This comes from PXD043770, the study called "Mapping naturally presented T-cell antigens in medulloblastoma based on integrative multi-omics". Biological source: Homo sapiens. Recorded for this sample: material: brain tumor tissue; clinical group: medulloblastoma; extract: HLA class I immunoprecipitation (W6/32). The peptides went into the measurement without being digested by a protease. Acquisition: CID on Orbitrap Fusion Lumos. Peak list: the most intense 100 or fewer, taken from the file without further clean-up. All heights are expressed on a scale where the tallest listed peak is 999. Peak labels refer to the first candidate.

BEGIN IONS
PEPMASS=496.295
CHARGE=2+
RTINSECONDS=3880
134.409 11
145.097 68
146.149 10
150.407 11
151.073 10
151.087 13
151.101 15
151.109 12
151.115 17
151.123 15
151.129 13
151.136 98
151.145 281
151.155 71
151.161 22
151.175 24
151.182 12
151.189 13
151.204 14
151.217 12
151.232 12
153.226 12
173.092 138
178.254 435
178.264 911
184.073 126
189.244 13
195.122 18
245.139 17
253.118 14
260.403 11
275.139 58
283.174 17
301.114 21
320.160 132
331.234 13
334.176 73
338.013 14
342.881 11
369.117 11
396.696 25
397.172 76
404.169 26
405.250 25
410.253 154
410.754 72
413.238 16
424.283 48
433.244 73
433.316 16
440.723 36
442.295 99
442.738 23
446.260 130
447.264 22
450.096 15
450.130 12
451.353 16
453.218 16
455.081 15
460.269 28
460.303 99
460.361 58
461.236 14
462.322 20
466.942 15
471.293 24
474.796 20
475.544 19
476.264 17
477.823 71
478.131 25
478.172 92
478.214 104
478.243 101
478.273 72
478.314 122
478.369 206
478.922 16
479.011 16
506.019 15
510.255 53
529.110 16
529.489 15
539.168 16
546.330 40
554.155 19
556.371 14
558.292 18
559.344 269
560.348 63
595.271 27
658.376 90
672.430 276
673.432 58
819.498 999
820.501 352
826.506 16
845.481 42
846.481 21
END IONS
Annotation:
ion	m/z
y3 +ALK	331.234
y4 +D	446.260
y5 +L	559.344
y6 +L	672.430
y7 +F	819.498
y7(2+)	410.253
b2 +TA	173.092
b3 +F	320.160
b4 +L	433.244
b5 +L	546.330
b8 +DAL	845.481
a2	145.097
a4	405.250
int. LLDA	413.238
y7(2+)+i	410.754
y4+i	447.264
y5+i	560.348
y6+i	673.432
y7+i	820.501
b8+i	846.481
Hits:
#1 TAFLLDALK, 0.99
Monoisotopic mass: 990.5750 Da | Bond coverage: 6 of 8 | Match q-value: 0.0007 | Precursor neutral mass: 990.575 Da | Order taken from the database: T1-A2, A7-L8